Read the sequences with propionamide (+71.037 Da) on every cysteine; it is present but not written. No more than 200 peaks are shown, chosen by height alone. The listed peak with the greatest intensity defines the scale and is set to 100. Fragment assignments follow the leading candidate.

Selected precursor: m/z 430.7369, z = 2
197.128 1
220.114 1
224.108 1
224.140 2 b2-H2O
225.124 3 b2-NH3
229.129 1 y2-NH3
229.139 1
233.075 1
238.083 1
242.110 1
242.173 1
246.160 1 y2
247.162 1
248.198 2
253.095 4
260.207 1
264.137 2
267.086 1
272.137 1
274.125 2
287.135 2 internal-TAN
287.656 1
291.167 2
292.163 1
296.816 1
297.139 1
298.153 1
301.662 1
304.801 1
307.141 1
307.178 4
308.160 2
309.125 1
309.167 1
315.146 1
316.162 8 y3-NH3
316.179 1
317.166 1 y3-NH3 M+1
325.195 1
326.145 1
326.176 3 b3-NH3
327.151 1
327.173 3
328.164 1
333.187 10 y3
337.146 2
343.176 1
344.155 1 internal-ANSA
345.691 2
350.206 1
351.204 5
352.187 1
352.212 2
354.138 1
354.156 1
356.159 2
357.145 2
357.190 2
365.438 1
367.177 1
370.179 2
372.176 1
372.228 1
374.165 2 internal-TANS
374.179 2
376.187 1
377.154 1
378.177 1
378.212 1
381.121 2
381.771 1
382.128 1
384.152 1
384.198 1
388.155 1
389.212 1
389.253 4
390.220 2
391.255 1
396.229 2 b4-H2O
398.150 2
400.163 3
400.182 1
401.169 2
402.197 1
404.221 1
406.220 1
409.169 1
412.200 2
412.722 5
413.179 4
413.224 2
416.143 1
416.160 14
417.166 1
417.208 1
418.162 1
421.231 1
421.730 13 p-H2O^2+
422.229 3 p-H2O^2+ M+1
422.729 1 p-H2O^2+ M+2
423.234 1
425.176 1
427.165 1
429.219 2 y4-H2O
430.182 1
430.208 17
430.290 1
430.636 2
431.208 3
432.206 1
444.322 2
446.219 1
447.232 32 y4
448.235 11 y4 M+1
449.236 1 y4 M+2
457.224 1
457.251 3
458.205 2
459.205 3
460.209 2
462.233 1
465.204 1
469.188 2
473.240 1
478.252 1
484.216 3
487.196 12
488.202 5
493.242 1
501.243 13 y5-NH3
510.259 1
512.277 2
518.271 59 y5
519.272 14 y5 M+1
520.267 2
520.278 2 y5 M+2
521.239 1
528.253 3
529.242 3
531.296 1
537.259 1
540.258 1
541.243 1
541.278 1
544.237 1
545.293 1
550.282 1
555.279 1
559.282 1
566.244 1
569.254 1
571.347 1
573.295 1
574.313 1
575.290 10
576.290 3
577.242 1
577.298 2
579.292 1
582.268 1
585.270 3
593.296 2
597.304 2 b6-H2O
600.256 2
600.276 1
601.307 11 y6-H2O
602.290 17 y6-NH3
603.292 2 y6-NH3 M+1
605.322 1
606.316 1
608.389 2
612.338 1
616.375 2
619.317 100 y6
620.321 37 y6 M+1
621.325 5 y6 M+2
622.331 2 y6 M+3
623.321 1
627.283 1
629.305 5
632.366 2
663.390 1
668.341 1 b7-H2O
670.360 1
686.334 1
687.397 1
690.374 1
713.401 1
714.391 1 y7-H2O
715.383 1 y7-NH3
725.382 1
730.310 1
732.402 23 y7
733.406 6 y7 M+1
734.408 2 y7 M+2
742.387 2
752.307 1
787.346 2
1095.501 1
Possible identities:
- QLTANSAR | high, 99%
Elemental formula: C34H61N13O13; Theoretical neutral mass: 859.4512 Da; Precursor error: +9.4 ppm; Bond coverage: 6 of 7; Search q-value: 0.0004; Protein match: Glial fibrillary acidic protein (GFAP, P14136); Species: Homo sapiens; Order not shown by the fragments: A7-R8

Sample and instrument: Organism of origin: Homo sapiens. Experimental condition: material: cerebral cortex; clinical group: Alzheimer disease; extract: sarkosyl-insoluble fraction. Protease: trypsin. Acquired on timsTOF Pro.